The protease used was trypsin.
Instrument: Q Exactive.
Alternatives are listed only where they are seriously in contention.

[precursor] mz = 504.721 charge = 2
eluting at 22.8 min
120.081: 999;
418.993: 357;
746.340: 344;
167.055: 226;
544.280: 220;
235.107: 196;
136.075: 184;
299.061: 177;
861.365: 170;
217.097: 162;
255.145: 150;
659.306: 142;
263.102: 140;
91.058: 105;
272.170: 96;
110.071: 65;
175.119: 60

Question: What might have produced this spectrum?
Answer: FDSDSANPR [secure, 99%]

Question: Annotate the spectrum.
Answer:
175.119	y1
272.170	y2
544.280	y5
659.306	y6
746.340	y7
861.365	y8
263.102	b2
255.145	y2-17
235.107	a2
120.081	immonium F

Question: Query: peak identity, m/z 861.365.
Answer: m/z 861.365 is due to y8, that is, the last 8 residues (DSDSANPR), charge 1+.

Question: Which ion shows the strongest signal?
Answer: Peak at m/z 120.081, assigned immonium F: the immonium ion of phenylalanine.

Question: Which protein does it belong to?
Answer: MHC class I antigen (A0A7S6NKM4), residues 57 to 65; number of other genes with the same peptide: 6.

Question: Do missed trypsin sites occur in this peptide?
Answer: The peptide contains none.